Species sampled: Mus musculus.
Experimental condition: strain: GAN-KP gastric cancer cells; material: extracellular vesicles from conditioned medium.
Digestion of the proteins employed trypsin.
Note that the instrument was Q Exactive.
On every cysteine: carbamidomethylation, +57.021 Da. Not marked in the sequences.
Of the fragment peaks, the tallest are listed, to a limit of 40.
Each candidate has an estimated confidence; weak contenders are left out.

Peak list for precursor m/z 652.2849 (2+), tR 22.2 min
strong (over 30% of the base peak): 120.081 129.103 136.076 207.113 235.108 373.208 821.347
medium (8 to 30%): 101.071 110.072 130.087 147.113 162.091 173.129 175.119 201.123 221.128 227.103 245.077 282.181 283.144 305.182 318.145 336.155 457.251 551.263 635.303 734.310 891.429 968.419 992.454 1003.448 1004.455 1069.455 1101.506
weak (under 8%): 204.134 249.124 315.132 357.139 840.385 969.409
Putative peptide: SFTFSCSNPEK (99%)
Modified residues: only the fixed ones; Molecular formula: C56H82N14O20S; Intensity explained: 58%; Cleavages seen: 6 of 10; From protein: CUB domain-containing protein 1 (Cdcp1, Q5U462); Protein positions: 77-87; Species: Mus musculus; Order not shown by the fragments: S1-F2, C6-N8, P9-E10
Matched peaks: 120.081 is Imm-F, 129.103 is y1-H2O, 130.087 is y1-NH3, 147.113 is y1, 207.113 is a2, 221.128 is int FT-CO, 227.103 is int PE, 235.108 is b2, 249.124 is int FT, 318.145 is b3-H2O, 336.155 is b3, 373.208 is y3, 734.310 is y6, 821.347 is y7, 968.419 is y8, 1069.455 is y9